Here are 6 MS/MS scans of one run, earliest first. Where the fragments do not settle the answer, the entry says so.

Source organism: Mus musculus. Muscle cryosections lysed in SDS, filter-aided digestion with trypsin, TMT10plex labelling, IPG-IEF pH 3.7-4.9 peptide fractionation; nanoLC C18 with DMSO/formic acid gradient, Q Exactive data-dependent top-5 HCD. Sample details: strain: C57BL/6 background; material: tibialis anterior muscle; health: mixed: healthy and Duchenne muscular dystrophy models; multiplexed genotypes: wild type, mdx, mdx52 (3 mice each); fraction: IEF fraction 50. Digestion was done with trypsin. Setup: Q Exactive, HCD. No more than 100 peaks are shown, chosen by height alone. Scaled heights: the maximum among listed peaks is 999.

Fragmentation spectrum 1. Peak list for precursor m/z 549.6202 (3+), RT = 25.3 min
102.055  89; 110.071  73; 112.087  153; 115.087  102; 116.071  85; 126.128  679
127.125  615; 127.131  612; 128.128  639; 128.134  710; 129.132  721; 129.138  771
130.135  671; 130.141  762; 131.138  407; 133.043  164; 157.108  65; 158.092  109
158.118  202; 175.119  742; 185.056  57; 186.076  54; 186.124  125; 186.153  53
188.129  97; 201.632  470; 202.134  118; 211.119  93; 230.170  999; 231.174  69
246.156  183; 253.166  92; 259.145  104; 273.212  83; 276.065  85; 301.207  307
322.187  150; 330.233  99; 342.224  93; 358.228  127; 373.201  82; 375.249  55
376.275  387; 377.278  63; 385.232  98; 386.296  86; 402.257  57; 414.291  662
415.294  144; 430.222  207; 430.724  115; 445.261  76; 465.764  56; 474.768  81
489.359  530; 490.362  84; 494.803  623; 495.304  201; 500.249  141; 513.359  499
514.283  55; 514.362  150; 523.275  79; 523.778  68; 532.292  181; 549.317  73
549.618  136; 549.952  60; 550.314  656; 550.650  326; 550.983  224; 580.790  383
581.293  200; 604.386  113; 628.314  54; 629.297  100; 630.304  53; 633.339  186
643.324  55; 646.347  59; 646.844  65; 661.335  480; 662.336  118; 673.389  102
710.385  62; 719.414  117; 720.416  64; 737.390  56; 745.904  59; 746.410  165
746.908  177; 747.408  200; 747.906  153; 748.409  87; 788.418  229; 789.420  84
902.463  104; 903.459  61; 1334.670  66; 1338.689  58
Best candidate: (tmt)-ALVC(cam)DNVEDARR (0.99)
Error: -1.3 ppm | Cleavages seen: 9 of 11
Assigned peaks: 175.12 (y_1) | 402.26 (y_3) | 201.63 (y_3 2+) | 259.15 (y_4 2+) | 373.20 (y_6 2+) | 430.22 (y_7 2+) | 301.21 (b_1) | 414.29 (b_2) | 513.36 (b_3) | 673.39 (b_4) | 788.42 (b_5) | 902.46 (b_6) | 157.11 (y_1-H2O) | 158.09 (y_1-NH3) | 385.23 (y_3-NH3) | 628.31 (y_5-H2O) | 629.30 (y_5-NH3) | 273.21 (a_1) | 386.30 (a_2) | 549.62 (parent 3+) | 102.06 (Imm-E) | 112.09 (Imm-R-NH3) | 133.04 (Imm-C(cam)) | 230.17 (intact tag) | 126.13 (reporter ion) | 127.13 (reporter ion) | 127.13 (reporter ion) | 128.13 (reporter ion) | 128.13 (reporter ion) | 129.13 (reporter ion) | 129.14 (reporter ion) | 130.14 (reporter ion) | 130.14 (reporter ion) | 131.14 (reporter ion) | 202.13 (y_3 2+ isotope) | 231.17 (intact tag isotope) | 415.29 (b_2 isotope) | 430.72 (y_7 2+ isotope) | 514.36 (b_3 isotope) | 549.95 (parent 3+ isotope) | 630.30 (y_5-NH3 isotope) | 789.42 (b_5 isotope) | 903.46 (b_6 isotope)

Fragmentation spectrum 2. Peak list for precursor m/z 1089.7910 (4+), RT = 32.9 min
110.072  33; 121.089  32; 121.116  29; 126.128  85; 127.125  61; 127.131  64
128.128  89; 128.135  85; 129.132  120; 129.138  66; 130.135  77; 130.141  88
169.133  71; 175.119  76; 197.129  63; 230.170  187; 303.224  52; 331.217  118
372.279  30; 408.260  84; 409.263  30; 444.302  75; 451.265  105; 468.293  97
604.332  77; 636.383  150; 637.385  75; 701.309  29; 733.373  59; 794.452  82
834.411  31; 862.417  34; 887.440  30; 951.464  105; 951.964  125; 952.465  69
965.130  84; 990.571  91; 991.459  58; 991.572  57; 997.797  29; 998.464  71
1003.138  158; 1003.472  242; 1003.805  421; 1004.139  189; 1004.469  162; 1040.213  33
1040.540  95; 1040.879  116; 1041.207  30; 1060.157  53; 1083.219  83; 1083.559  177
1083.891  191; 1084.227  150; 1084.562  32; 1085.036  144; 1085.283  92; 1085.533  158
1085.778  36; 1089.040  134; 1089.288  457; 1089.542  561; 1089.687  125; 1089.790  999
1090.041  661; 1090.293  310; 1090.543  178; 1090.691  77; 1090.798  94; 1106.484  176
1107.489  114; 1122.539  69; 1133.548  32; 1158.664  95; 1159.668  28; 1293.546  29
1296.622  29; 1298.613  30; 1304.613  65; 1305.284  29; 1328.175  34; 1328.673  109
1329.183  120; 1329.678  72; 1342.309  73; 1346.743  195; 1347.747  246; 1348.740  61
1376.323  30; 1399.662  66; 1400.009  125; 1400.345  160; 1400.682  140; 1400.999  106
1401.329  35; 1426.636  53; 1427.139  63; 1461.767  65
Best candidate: (tmt)-TLC(cam)EEEDEGHIRPQQAAARPSSAEDTSPAPVSAPAPPVR picked at isotope +3 (0.95)
Cleavages seen: 17 of 38
Assigned peaks: 175.12 (y_1) | 468.29 (y_4) | 636.38 (y_6) | 794.45 (y_8) | 990.57 (y_10) | 1158.66 (y_12) | 1346.74 (y_14) | 1461.77 (y_15) | 1328.18 (y_27 2+) | 1040.21 (y_31 3+) | 1083.22 (y_32 3+) | 331.22 (b_1) | 444.30 (b_2) | 604.33 (b_3) | 733.37 (b_4) | 862.42 (b_5) | 991.46 (b_6) | 1106.48 (b_7) | 1003.14 (b_25 3+) | 451.27 (y_4-NH3) | 303.22 (a_1) | 1089.04 (parent 4+) | 169.13 (internal-PV-CO) | 197.13 (internal-PV) | 110.07 (Imm-H) | 230.17 (intact tag) | 126.13 (reporter ion) | 127.13 (reporter ion) | 127.13 (reporter ion) | 128.13 (reporter ion) | 128.14 (reporter ion) | 129.13 (reporter ion) | 129.14 (reporter ion) | 130.14 (reporter ion) | 130.14 (reporter ion) | 637.39 (y_6 isotope) | 991.57 (y_10 isotope) | 1003.47 (b_25 3+ isotope) | 1003.81 (b_25 3+ 2nd isotope) | 1004.14 (b_25 3+ 3rd isotope) | 1040.54 (y_31 3+ isotope) | 1040.88 (y_31 3+ 2nd isotope) | 1041.21 (y_31 3+ 3rd isotope) | 1083.56 (y_32 3+ isotope) | 1083.89 (y_32 3+ 2nd isotope) | 1084.23 (y_32 3+ 3rd isotope) | 1089.29 (parent 4+ isotope) | 1089.54 (parent 4+ 2nd isotope) | 1089.79 (parent 4+ 3rd isotope) | 1107.49 (b_7 isotope) | 1159.67 (y_12 isotope) | 1328.67 (y_27 2+ isotope) | 1329.18 (y_27 2+ 2nd isotope) | 1329.68 (y_27 2+ 3rd isotope) | 1347.75 (y_14 isotope) | 1348.74 (y_14 2nd isotope)

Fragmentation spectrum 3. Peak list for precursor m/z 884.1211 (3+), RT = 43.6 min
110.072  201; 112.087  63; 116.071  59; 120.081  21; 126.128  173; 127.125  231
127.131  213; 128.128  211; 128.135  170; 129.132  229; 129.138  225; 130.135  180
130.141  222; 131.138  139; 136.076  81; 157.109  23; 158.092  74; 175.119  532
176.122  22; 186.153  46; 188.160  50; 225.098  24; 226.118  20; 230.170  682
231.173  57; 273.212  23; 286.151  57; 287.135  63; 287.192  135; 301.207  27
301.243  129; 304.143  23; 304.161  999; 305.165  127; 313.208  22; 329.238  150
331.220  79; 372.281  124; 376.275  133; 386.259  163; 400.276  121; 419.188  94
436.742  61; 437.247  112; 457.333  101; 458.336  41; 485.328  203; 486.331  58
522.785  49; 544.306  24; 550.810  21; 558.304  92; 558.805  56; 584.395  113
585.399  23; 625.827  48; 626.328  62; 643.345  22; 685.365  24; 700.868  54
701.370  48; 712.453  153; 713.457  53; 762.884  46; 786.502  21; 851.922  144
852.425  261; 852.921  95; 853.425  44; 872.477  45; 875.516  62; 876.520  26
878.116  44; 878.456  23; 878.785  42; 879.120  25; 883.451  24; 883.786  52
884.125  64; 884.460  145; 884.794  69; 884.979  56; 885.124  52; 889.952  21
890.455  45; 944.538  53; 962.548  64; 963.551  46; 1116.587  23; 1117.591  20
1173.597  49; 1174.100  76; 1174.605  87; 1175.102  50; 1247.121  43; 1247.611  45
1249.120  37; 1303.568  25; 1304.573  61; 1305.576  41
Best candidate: (tmt)-VGVVQYSHEGTFEAIRLDDER picked at isotope +1 (0.99)
Cleavages seen: 11 of 20
Assigned peaks: 175.12 (y_1) | 304.16 (y_2) | 419.19 (y_3) | 329.24 (b_1) | 386.26 (b_2) | 485.33 (b_3) | 584.40 (b_4) | 712.45 (b_5) | 875.52 (b_6) | 962.55 (b_7) | 643.35 (b_10 2+) | 1173.60 (b_19 2+) | 157.11 (y_1-H2O) | 158.09 (y_1-NH3) | 286.15 (y_2-H2O) | 287.14 (y_2-NH3) | 944.54 (b_7-H2O) | 301.24 (a_1) | 457.33 (a_3) | 878.12 (parent-NH3 3+) | 883.79 (parent 3+) | 225.10 (internal-SH) | 110.07 (Imm-H) | 112.09 (Imm-R-NH3) | 120.08 (Imm-F) | 136.08 (Imm-Y) | 230.17 (intact tag) | 126.13 (reporter ion) | 127.13 (reporter ion) | 127.13 (reporter ion) | 128.13 (reporter ion) | 128.14 (reporter ion) | 129.13 (reporter ion) | 129.14 (reporter ion) | 130.14 (reporter ion) | 130.14 (reporter ion) | 131.14 (reporter ion) | 176.12 (y_1 isotope) | 231.17 (intact tag isotope) | 305.17 (y_2 isotope) | 458.34 (a_3 isotope) | 486.33 (b_3 isotope) | 585.40 (b_4 isotope) | 713.46 (b_5 isotope) | 876.52 (b_6 isotope) | 878.46 (parent-NH3 3+ isotope) | 878.79 (parent-NH3 3+ 2nd isotope) | 879.12 (parent-NH3 3+ 3rd isotope) | 884.13 (parent 3+ isotope) | 884.46 (parent 3+ 2nd isotope) | 884.79 (parent 3+ 3rd isotope) | 963.55 (b_7 isotope) | 1174.10 (b_19 2+ isotope) | 1174.61 (b_19 2+ 2nd isotope) | 1175.10 (b_19 2+ 3rd isotope)

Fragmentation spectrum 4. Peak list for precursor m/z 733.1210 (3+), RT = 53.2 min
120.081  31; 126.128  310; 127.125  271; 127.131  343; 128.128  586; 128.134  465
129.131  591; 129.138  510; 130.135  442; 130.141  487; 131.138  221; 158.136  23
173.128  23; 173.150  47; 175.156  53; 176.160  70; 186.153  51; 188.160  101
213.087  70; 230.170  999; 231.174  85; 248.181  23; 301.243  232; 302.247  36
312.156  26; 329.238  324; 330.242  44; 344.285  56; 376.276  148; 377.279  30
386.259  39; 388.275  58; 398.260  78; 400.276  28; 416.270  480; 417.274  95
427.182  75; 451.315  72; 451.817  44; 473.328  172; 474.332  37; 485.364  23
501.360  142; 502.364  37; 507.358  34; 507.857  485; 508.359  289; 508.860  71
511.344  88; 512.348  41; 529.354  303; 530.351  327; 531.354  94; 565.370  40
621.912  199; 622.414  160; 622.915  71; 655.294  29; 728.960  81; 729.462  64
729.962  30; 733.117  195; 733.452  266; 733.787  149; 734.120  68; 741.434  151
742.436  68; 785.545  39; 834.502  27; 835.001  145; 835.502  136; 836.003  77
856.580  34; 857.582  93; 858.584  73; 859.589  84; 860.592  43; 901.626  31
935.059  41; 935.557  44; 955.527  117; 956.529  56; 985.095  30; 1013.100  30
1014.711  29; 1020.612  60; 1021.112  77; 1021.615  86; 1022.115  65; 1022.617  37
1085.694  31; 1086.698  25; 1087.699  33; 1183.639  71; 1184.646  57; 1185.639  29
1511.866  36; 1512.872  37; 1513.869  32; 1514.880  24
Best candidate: no confident match

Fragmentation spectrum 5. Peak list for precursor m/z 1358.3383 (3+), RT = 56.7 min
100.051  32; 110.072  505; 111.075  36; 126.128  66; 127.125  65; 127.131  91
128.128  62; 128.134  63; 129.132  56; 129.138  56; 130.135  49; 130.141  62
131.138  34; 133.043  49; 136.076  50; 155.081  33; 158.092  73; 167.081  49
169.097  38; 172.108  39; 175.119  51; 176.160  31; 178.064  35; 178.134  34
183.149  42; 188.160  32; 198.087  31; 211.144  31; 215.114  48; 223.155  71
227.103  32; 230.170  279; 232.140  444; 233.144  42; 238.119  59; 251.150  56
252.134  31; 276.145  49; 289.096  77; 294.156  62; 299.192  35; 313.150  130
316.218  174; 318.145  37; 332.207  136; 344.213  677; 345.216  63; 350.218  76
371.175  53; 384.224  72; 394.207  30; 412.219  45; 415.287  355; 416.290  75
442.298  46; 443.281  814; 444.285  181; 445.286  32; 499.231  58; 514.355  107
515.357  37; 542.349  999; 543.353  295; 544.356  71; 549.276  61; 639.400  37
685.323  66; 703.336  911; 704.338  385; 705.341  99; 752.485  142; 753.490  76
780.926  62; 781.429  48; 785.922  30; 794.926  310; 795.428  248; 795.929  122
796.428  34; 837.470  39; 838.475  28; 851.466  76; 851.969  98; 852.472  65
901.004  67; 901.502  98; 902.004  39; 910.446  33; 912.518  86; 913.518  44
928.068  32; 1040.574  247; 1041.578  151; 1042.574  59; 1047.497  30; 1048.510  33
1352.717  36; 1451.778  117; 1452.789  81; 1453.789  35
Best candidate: (tmt)-NVVPIC(cam)QPSAGVHIVMPGYYSPENMGLLDPATSDGR picked at isotope +2 (0.85); alternatively (tmt)-NVVPIC(cam)QPSAGVHIVMPGYYSPEN(deam)MGLLDPATSDGR picked at isotope +1 (0.05)
Either deamidation, or the instrument picked a heavier isotope.
Cleavages seen: 15 of 35
Assigned peaks, taking the likeliest candidate: 175.12 (y_1) | 232.14 (y_2) | 703.34 (y_7) | 344.21 (b_1) | 443.28 (b_2) | 542.35 (b_3) | 639.40 (b_4) | 752.49 (b_5) | 912.52 (b_6) | 1040.57 (b_7) | 1352.72 (b_11) | 1451.78 (b_12) | 794.93 (b_13 2+) | 851.47 (b_14 2+) | 901.00 (b_15 2+) | 158.09 (y_1-NH3) | 215.11 (y_2-NH3) | 685.32 (y_7-H2O) | 785.92 (b_13-H2O 2+) | 316.22 (a_1) | 415.29 (a_2) | 514.36 (a_3) | 155.08 (internal-PG) | 169.10 (internal-PA) | 183.15 (internal-PI-CO) | 211.14 (internal-PI) | 223.16 (internal-HI-CO) | 227.10 (internal-PE) | 251.15 (internal-HI) | 289.10 (internal-C(cam)Q) | 294.16 (internal-GVH) | 313.15 (internal-QPS) | 318.15 (internal-PGY) | 350.22 (internal-VHI) | 371.18 (internal-PIC(cam)) | 412.22 (internal-PSAGV) | 499.23 (internal-PIC(cam)Q) | 549.28 (internal-PSAGVH) | 110.07 (Imm-H) | 133.04 (Imm-C(cam)) | 136.08 (Imm-Y) | 230.17 (intact tag) | 126.13 (reporter ion) | 127.13 (reporter ion) | 127.13 (reporter ion) | 128.13 (reporter ion) | 128.13 (reporter ion) | 129.13 (reporter ion) | 129.14 (reporter ion) | 130.14 (reporter ion) | 130.14 (reporter ion) | 131.14 (reporter ion) | 111.08 (Imm-H isotope) | 233.14 (y_2 isotope) | 345.22 (b_1 isotope) | 416.29 (a_2 isotope) | 444.29 (b_2 isotope) | 445.29 (b_2 2nd isotope) | 515.36 (a_3 isotope) | 543.35 (b_3 isotope) | 544.36 (b_3 2nd isotope) | 704.34 (y_7 isotope) | 705.34 (y_7 2nd isotope) | 753.49 (b_5 isotope) | 795.43 (b_13 2+ isotope) | 795.93 (b_13 2+ 2nd isotope) | 796.43 (b_13 2+ 3rd isotope) | 851.97 (b_14 2+ isotope) | 852.47 (b_14 2+ 2nd isotope) | 901.50 (b_15 2+ isotope) | 902.00 (b_15 2+ 2nd isotope) | 913.52 (b_6 isotope) | 1041.58 (b_7 isotope) | 1042.57 (b_7 2nd isotope) | 1452.79 (b_12 isotope) | 1453.79 (b_12 2nd isotope)

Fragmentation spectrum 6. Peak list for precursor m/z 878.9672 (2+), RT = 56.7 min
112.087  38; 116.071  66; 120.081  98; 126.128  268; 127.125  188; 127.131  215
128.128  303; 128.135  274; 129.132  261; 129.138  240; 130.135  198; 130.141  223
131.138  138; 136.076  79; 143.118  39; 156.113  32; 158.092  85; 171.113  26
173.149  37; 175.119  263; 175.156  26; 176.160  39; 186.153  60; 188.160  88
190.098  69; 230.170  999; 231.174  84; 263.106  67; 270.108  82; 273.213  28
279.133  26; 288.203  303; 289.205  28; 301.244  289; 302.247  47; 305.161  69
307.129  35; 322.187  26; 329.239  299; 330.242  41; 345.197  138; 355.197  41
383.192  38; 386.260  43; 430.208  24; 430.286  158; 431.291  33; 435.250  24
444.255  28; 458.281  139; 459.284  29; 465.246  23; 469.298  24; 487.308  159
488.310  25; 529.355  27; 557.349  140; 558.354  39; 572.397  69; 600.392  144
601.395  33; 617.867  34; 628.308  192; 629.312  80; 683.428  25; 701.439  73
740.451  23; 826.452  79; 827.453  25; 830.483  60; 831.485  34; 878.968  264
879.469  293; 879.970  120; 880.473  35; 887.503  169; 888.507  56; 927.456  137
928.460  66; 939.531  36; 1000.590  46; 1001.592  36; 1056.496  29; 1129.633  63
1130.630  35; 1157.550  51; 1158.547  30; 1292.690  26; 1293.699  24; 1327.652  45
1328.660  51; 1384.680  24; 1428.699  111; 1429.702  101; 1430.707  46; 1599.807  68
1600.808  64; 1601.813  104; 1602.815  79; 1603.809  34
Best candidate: (tmt)-VTGLTEGLEYE(me)FR (0.90)
Error: -2.7 ppm | Cleavages seen: 12 of 12
Assigned peaks: 175.12 (y_1) | 322.19 (y_2) | 465.25 (y_3) | 628.31 (y_4) | 927.46 (y_7) | 1056.50 (y_8) | 1157.55 (y_9) | 1327.65 (y_11) | 1428.70 (y_12) | 329.24 (b_1) | 430.29 (b_2) | 487.31 (b_3) | 600.39 (b_4) | 701.44 (b_5) | 830.48 (b_6) | 887.50 (b_7) | 1000.59 (b_8) | 1129.63 (b_9) | 1292.69 (b_10) | 158.09 (y_1-NH3) | 305.16 (y_2-NH3) | 469.30 (b_3-H2O) | 683.43 (b_5-H2O) | 301.24 (a_1) | 572.40 (a_4) | 878.97 (parent 2+) | 143.12 (internal-GL-CO) | 171.11 (internal-GL) | 279.13 (internal-YE(me)-CO) | 307.13 (internal-YE(me)) | 112.09 (Imm-R-NH3) | 120.08 (Imm-F) | 136.08 (Imm-Y) | 230.17 (intact tag) | 126.13 (reporter ion) | 127.13 (reporter ion) | 127.13 (reporter ion) | 128.13 (reporter ion) | 128.14 (reporter ion) | 129.13 (reporter ion) | 129.14 (reporter ion) | 130.14 (reporter ion) | 130.14 (reporter ion) | 131.14 (reporter ion) | 231.17 (intact tag isotope) | 302.25 (a_1 isotope) | 330.24 (b_1 isotope) | 431.29 (b_2 isotope) | 488.31 (b_3 isotope) | 601.40 (b_4 isotope) | 629.31 (y_4 isotope) | 831.49 (b_6 isotope) | 879.47 (parent 2+ isotope) | 879.97 (parent 2+ 2nd isotope) | 880.47 (parent 2+ 3rd isotope) | 888.51 (b_7 isotope) | 928.46 (y_7 isotope) | 1001.59 (b_8 isotope) | 1130.63 (b_9 isotope) | 1158.55 (y_9 isotope) | 1293.70 (b_10 isotope) | 1328.66 (y_11 isotope) | 1429.70 (y_12 isotope) | 1430.71 (y_12 2nd isotope)